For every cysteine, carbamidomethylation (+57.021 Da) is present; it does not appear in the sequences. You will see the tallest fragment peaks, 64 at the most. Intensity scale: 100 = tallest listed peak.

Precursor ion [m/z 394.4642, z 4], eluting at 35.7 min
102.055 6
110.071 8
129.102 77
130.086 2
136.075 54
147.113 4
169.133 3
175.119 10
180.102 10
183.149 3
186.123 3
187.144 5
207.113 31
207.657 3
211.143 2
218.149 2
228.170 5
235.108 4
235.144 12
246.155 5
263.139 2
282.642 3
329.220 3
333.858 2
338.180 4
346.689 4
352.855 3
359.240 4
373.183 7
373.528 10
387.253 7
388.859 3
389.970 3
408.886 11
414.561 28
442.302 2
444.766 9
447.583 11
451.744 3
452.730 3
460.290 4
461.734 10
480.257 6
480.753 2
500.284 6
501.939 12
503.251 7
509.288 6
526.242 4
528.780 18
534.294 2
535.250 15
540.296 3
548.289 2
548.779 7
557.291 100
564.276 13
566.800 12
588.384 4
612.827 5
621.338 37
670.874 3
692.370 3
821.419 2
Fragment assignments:
mz,ion
557.291,y_11++
136.075,imm. Y
621.338,y_12++
207.113,a_2
414.561,y_12+++
528.780,y_10++
501.939,y_14+++
235.144,int. YV-CO
447.583,y_13+++
175.119,y_1
548.779,y_11-NH3++
373.183,int. RES
102.055,imm. E
480.257,y_9++
612.827,y_12-NH3++
228.170,int. VK
235.108,b_2
359.240,y_3
670.874,y_13++
352.855,y_10+++
186.123,int. KG
451.744,y_8++
263.139,int. YV
548.289,y_11-H2O++
Sequence: AYVKGPGNGRESAIR, probability 99%
Error: -3.0 ppm
Explained intensity: 57%
Order not shown by the fragments: N8-S12, A13-I14

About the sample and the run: Proteins were cut into peptides with trypsin. Acquisition: HCD on Orbitrap Exploris 480.